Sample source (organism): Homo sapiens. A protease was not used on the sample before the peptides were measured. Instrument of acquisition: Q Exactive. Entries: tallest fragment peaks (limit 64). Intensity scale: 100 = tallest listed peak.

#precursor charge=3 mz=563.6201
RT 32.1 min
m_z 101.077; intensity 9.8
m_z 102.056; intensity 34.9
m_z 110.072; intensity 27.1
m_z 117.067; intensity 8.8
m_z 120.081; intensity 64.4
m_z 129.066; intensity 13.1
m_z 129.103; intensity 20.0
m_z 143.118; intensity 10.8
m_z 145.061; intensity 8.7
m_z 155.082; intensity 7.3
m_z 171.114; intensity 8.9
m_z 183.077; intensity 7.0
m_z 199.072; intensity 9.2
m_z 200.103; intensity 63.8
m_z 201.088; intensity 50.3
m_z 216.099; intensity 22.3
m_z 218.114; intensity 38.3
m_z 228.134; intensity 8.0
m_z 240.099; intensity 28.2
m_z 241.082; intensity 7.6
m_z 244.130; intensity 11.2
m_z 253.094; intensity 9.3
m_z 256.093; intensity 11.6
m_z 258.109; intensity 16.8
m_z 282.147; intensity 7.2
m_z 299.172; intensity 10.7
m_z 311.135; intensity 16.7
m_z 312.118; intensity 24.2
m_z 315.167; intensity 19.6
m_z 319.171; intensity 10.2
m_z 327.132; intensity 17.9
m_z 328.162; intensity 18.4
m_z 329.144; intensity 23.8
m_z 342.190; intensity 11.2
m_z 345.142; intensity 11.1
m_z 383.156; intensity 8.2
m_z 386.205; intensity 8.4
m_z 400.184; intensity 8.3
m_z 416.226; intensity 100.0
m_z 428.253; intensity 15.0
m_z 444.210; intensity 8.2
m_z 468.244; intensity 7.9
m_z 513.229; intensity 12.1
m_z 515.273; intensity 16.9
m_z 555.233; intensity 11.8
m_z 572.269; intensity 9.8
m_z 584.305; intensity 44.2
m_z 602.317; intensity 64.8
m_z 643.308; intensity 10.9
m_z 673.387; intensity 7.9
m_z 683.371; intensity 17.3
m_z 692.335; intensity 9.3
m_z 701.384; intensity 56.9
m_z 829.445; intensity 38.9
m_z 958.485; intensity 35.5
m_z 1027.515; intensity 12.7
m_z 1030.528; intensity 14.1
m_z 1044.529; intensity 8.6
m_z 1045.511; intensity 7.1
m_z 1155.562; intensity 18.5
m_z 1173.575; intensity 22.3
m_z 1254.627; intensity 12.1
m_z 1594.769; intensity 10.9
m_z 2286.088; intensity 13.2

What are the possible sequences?
KDALSSVQESQVAQQA (prob. 0.99)

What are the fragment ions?
218.114	y2
244.130	b2
315.167	b3
428.253	b4
602.317	b6
701.384	b7
829.445	b8
958.485	b9
1045.511	b10
1173.575	b11
200.103	y2-H2O
201.088	y2-NH3
328.162	y3-H2O
329.144	y3-NH3
400.184	y4-NH3
584.305	b6-H2O
683.371	b7-H2O
342.190	b7-H2O++
1027.515	b10-H2O
1155.562	b11-H2O
1254.627	b12-H2O
673.387	a7
143.118	int VA-CO
171.114	int VA
216.099	int SQ
228.134	int VQ
240.099	int QE-H2O
258.109	int QE
299.172	int QVA
327.132	int QES-H2O
345.142	int QES
386.205	int SQVA
444.210	int SVQE
102.056	Imm-E

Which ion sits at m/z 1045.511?
It is b10 at m/z 1045.511: the first 10 residues (KDALSSVQES), charge 1+.

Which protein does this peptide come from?
Apolipoprotein C-III (APOC3, P02656), residues 44 to 59.